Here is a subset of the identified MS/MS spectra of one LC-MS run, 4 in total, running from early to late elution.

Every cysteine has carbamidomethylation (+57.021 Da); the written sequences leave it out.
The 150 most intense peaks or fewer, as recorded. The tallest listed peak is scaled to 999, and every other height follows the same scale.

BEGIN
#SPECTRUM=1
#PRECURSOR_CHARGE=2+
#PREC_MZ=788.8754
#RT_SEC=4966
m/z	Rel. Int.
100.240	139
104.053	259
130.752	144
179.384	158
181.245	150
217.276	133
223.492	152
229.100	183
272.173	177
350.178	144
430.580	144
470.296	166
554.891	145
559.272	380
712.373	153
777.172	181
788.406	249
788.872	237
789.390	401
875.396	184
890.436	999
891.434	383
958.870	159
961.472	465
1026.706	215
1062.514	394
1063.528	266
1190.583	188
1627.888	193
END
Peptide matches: {"MPASQTAPASEYAPR": "probable, 90%"}
Molecular formula: C67H105N19O23S; Source protein: Reticulon-like protein (LOC112280554, A0A2K1KW69); Location: 22-36; Organism: Physcomitrium patens; Order not shown by the fragments: M1-P2, A3-S4, P8-A13, P14-R15
Annotation: 272.173 (y2); 890.436 (y8); 961.472 (y9); 1062.514 (y10); 1190.583 (y11); 229.100 (b2); 788.872 (p++); 104.053 (immonium M); 891.434 (y8 isotope)

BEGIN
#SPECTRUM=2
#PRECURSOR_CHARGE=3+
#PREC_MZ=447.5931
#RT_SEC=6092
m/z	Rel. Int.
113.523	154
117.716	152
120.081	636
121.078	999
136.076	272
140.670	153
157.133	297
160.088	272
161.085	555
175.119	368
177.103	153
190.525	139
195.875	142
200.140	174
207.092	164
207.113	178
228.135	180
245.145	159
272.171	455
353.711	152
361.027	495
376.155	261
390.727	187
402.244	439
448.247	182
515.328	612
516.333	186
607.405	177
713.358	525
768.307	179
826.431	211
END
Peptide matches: {"ALRDQELINLR": "probable, 90%"}
Molecular formula: C57H101N19O18; Source protein: Lipoxygenase (LOC112292817, A4ZFY7); Location: 237-247; Organism: Physcomitrium patens; Order not shown by the fragments: A1-E6, N9-L10
Annotation: 175.119 (y1); 402.244 (y3); 515.328 (y4); 713.358 (b6); 826.431 (b7); 157.133 (a2); 516.333 (y4 isotope)

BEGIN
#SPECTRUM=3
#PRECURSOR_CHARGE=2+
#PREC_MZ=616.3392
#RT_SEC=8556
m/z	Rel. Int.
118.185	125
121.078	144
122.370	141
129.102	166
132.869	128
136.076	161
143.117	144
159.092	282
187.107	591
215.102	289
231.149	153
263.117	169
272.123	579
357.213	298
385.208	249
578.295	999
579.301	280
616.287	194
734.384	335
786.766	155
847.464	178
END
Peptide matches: {"DVGLLGVPGYNK": "probable, 90%"}
Molecular formula: C56H90N14O17; Source protein: EF1Bgamma class glutathione S-transferase (EF1Bgamma4, A9T682); Location: 79-90; Organism: Physcomitrium patens; Order not shown by the fragments: D1-V2, G6-V7, P8-K12
Annotation: 578.295 (y5); 734.384 (y7); 847.464 (y8); 215.102 (b2); 272.123 (b3); 385.208 (b4); 129.102 (y1-H2O); 187.107 (a2); 357.213 (a4); 136.076 (immonium Y); 579.301 (y5 isotope)

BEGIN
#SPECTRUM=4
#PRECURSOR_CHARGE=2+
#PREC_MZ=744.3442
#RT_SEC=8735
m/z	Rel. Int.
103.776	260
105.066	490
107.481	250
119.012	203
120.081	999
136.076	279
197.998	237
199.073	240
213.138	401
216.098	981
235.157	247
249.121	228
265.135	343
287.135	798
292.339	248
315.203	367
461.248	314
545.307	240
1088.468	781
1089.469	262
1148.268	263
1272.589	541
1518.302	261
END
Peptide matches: {"SQALSDFYDQWK": "probable, 90%"}
Molecular formula: C68H94N16O22; Source protein: Puromycin-sensitive aminopeptidase (LOC112277956, A0A2K1IBD5); Location: 888-899; Organism: Physcomitrium patens; Order not shown by the fragments: S1-Q2, S5-D9, Q10-K12
Annotation: 461.248 (y3); 1088.468 (y8); 1272.589 (y10); 216.098 (b2); 287.135 (b3); 199.073 (b2-NH3); 120.081 (immonium F); 136.076 (immonium Y); 1089.469 (y8 isotope)

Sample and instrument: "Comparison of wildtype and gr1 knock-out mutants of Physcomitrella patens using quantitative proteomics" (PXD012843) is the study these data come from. Taxonomy: Physcomitrium patens. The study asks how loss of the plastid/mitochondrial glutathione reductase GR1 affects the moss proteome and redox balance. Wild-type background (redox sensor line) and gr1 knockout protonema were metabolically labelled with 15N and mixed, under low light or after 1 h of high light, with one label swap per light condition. The sample: material: protonema; treatment: low light; mixed genotypes: wild type background (plastid roGFP2 sensor line) and gr1 knockout. Digestion: trypsin. Instrument: Q Exactive, HCD.